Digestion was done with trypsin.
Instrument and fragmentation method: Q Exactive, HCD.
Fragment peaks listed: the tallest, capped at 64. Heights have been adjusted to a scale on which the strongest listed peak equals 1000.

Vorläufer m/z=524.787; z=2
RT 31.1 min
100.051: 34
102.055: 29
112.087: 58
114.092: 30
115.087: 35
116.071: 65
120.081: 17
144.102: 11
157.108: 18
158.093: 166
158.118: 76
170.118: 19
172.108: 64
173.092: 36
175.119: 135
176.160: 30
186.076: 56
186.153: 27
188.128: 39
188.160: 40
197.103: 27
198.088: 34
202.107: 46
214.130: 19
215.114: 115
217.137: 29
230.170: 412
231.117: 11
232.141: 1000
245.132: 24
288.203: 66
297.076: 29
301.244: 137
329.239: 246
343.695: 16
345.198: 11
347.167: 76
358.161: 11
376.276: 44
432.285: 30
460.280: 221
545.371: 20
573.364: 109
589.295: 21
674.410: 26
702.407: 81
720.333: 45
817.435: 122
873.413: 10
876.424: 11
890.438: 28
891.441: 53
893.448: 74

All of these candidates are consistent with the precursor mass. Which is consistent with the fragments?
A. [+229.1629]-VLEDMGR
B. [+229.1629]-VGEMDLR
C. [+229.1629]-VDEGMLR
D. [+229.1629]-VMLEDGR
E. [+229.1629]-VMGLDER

[+229.1629]-VMLEDGR, option D.

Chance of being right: 99%
Fragment ions:
* 102.055 = immonium E
* 112.087 = immonium R-NH3
* 157.108 = y1-H2O
* 158.093 = y1-NH3
* 175.119 = y1
* 214.130 = y2-H2O
* 215.114 = y2-NH3
* 217.137 = internal ML-CO
* 230.170 = whole tag
* 232.141 = y2
* 245.132 = internal ML
* 301.244 = a1
* 329.239 = b1
* 347.167 = y3
* 358.161 = internal LED
* 432.285 = a2
* 460.280 = b2
* 545.371 = a3
* 573.364 = b3
* 589.295 = y5
* 674.410 = a4
* 702.407 = b4
* 720.333 = y6
* 817.435 = b5